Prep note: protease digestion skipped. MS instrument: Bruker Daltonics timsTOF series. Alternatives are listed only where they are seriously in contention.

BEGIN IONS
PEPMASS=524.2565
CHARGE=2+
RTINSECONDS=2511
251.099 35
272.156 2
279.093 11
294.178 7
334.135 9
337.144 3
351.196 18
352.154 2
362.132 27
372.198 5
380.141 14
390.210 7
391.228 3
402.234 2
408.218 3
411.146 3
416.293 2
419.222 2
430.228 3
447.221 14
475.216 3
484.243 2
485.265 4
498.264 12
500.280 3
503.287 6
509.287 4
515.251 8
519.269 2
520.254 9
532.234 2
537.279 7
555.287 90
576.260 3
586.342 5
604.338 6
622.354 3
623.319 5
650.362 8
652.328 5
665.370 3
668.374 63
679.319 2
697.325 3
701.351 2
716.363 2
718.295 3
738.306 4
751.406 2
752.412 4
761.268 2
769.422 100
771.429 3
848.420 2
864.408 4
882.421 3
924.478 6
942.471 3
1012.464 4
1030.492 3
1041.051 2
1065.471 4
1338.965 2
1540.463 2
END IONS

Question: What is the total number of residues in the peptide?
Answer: 9 residues.

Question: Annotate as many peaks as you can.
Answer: 769.422: y7, 555.287: y5, 668.374: y6, 251.099: a2, 362.132: b3-H2O, 351.196: y3, 380.141: b3, 498.264: y4, 279.093: b2, 515.251: precursor-H2O++, 390.210: internal GFGK, 294.178: y2, 864.408: b8-H2O, 752.412: y7-NH3, 697.325: b6, 475.216: b4-H2O, 882.421: b8, 352.154: a3, 679.319: b6-H2O, 419.222: internal TIGF, 532.234: b5-H2O, 272.156: internal TIG, 751.406: y7-H2O

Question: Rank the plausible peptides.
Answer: DYTIGFGKF
Reliability: confident
Alternatives: -

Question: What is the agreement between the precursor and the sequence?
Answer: Against the calculated m/z of 524.2609, the error is -8.4 ppm.

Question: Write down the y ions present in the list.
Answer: y2, y3, y4, y5, y6 and y7.